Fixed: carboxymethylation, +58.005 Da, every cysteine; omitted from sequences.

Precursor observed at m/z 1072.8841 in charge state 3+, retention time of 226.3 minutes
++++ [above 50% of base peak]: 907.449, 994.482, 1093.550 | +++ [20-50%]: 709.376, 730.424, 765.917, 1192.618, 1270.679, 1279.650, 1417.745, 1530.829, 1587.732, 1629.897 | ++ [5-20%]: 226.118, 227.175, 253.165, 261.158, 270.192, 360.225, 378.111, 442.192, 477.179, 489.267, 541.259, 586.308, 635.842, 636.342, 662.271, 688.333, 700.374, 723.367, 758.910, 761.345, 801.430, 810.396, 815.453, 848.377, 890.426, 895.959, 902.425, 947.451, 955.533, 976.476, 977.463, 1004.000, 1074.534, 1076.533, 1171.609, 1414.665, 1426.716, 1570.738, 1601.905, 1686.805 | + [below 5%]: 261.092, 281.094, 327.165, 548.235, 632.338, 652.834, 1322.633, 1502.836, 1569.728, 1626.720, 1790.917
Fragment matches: 226.118 -> internal-PQ, 253.165 -> b2-NH3, 261.092 -> internal-VC, 261.158 -> internal-FL, 270.192 -> b2, 327.165 -> internal-PQT, 360.225 -> y3, 442.192 -> internal-PQTD, 489.267 -> y4, 541.259 -> internal-PQTDV, 548.235 -> internal-PSSFE, 586.308 -> b10 2+, 635.842 -> b11 2+, 636.342 -> b11 2+ M+1, 688.333 -> internal-PQTDVF, 700.374 -> b12-H2O 2+, 709.376 -> b12 2+, 723.367 -> y6, 730.424 -> b6, 765.917 -> b13 2+, 810.396 -> y7, 815.453 -> b14 2+, 890.426 -> y8-NH3, 895.959 -> b15 2+, 907.449 -> y8, 955.533 -> b8, 976.476 -> y9-H2O, 977.463 -> y9-NH3, 994.482 -> y9, 1004.000 -> b17-H2O 2+, 1076.533 -> y10-NH3, 1093.550 -> y10, 1171.609 -> b10, 1192.618 -> y11, 1270.679 -> b11, 1279.650 -> y12, 1417.745 -> b12, 1426.716 -> y13, 1502.836 -> a13, 1530.829 -> b13, 1569.728 -> y14-H2O, 1570.738 -> y14-H2O M+1, 1587.732 -> y14, 1601.905 -> a14, 1629.897 -> b14, 1686.805 -> y15, 1790.917 -> b15
Top hit: LRPLSYPQTDVFLVCFSVVSPSSFENVK, 0.99
Explained intensity: 87% | Backbone bonds with an ion: 18 of 27 | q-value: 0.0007 | Neutral mass: 3215.630 Da | Residues the ladder does not order: L1-R2, P3-Y6, P7-Q8, T9-D10, S23-F24, N26-K28

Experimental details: The study covers Callithrix jacchus and Mus musculus. Experimental condition: health: normal; time: adult; extract: postsynaptic density fraction. Proteins were proteolysed with trypsin. MS/MS on Q Exactive HF-X, fragmentation by HCD.